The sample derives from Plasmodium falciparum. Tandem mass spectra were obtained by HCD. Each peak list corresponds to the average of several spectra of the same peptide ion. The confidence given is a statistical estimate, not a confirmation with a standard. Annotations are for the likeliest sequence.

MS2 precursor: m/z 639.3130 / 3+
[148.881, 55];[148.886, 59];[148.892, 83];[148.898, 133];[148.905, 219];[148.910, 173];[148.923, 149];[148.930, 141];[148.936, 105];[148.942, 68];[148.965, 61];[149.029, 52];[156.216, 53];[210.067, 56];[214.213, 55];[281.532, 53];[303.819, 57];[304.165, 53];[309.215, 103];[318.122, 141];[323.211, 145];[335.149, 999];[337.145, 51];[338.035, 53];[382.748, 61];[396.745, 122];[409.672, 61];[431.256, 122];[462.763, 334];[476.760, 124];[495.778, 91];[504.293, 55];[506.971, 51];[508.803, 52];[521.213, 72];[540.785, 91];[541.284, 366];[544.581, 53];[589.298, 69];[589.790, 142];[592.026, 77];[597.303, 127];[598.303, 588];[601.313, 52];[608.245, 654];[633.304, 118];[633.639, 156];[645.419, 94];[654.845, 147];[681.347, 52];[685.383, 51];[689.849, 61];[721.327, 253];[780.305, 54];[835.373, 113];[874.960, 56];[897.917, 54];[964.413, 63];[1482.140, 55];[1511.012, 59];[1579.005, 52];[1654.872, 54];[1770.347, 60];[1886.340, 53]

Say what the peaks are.
335.149 -> y2 +C[+57.0215]R; 521.213 -> y4 +AD; 608.245 -> y5 +S; 721.327 -> y6 +L; 835.373 -> y7 +N; 964.413 -> y8 +E; 645.419 -> b3 +[+144.1021]-VK[+144.1021]E; 323.211 -> b3 2+; 396.745 -> b4 2+ +F; 476.760 -> b5 2+ +C[+57.0215]; 541.284 -> b6 2+ +E; 598.303 -> b7 2+ +N; 654.845 -> b8 2+ +L; 318.122 -> y2-NH3; 409.672 -> y7-NH3 2+; 589.298 -> b7-H2O 2+; 589.790 -> b7-NH3 2+; 689.849 -> b9-NH3 2+; 633.304 -> parent-H2O 3+; 633.639 -> parent-NH3 3+

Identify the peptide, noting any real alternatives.
[+144.1021]-VK[+144.1021]EFC[+57.0215]ENLSADC[+57.0215]R
Conf.: high, 99%